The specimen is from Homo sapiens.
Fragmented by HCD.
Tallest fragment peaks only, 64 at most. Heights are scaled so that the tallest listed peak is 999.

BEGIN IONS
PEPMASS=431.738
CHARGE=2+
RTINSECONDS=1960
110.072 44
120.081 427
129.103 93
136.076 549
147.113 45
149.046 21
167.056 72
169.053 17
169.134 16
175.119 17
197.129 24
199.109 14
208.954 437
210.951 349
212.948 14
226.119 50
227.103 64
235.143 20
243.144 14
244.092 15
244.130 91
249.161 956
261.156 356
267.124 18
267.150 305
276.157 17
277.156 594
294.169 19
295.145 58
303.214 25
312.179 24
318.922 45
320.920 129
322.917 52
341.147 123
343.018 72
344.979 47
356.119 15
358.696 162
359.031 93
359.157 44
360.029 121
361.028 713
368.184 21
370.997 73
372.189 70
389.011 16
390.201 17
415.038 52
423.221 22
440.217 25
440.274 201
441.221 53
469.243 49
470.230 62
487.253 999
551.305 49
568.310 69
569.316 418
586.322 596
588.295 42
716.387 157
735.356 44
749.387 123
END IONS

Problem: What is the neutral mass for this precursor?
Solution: 861.461 Da. Working: subtract the proton mass 1.00728 from the m/z, then multiply by 2.

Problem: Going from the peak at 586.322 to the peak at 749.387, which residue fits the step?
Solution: The interval measures 163.065 and matches tyrosine (Y), residue mass 163.063.

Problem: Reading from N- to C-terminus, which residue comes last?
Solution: Lysine (K).

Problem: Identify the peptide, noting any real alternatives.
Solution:
- LYVPENK | 0.99

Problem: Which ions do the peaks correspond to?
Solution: 487.253 [y4]; 249.161 [a2]; 586.322 [y5]; 277.156 [b2]; 136.076 [imm Y]; 261.156 [y2]; 341.147 [internal-PEN]; 749.387 [y6]; 129.103 [y1-H2O]; 244.130 [y4 2+]; 372.189 [y3-H2O]; 568.310 [y5-H2O]; 227.103 [internal-PE]; 470.230 [y4-NH3]; 469.243 [y4-H2O]; 147.113 [y1]; 440.217 [internal-VPEN]; 197.129 [internal-VP]; 423.221 [prec-NH3 2+]; 390.201 [y3]; 169.134 [internal-VP-CO]; 244.092 [internal-EN]; 199.109 [internal-PE-CO]; 243.144 [y2-H2O]

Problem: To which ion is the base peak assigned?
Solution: mz=487.253; ion=y4; description=the last 4 residues (PENK), charge 1+